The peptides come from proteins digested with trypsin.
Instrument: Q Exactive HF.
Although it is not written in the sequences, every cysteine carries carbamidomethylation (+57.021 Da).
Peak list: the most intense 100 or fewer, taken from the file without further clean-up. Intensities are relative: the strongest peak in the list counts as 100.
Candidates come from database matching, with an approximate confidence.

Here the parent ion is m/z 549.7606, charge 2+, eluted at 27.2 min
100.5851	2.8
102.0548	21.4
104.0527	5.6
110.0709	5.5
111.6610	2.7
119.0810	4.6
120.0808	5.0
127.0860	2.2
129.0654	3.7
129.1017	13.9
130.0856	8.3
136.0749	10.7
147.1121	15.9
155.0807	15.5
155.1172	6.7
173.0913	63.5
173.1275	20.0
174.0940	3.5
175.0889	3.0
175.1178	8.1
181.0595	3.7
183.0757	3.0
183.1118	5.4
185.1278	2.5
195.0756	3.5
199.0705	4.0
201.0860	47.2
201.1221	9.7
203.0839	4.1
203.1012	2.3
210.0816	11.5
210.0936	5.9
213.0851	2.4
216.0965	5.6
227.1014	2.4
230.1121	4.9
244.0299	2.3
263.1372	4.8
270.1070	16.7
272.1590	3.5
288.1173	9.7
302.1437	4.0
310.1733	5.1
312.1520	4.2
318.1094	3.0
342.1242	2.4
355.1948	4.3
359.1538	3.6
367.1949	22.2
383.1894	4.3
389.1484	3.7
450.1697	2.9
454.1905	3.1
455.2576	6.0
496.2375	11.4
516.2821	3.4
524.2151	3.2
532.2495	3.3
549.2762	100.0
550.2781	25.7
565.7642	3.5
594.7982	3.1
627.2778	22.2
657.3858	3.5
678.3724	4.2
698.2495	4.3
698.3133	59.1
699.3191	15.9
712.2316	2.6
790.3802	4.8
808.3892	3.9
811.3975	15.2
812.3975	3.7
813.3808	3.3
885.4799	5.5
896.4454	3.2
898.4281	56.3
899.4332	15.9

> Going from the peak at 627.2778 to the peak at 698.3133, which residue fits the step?
The difference is 71.0355, which corresponds to alanine (A), residue mass 71.0371.

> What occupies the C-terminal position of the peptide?
K, that is, lysine.

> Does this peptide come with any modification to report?
No modification to report.

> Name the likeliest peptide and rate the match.
  AESIAMEGYK [very high]

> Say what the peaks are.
[(102.0548, "E immonium"), (104.0527, "M immonium"), (129.1017, "y1-H2O"), (130.0856, "y1-NH3"), (136.0749, "Y immonium"), (147.1121, "y1"), (173.0913, "a2"), (173.1275, "internal SI-CO"), (174.0940, "a2 iso1"), (175.0889, "internal AM-CO"), (183.0757, "b2-H2O"), (183.1118, "internal SI-H2O"), (185.1278, "internal IA"), (201.0860, "b2"), (201.1221, "internal SI"), (203.0839, "internal AM"), (270.1070, "b3-H2O"), (272.1590, "internal SIA"), (288.1173, "b3"), (310.1733, "y2"), (318.1094, "internal MEG"), (367.1949, "y3"), (383.1894, "b4-H2O"), (389.1484, "internal AMEG"), (496.2375, "y4"), (627.2778, "y5"), (698.3133, "y6"), (699.3191, "y6 iso1"), (811.3975, "y7"), (812.3975, "y7 iso1"), (898.4281, "y8"), (899.4332, "y8 iso1")]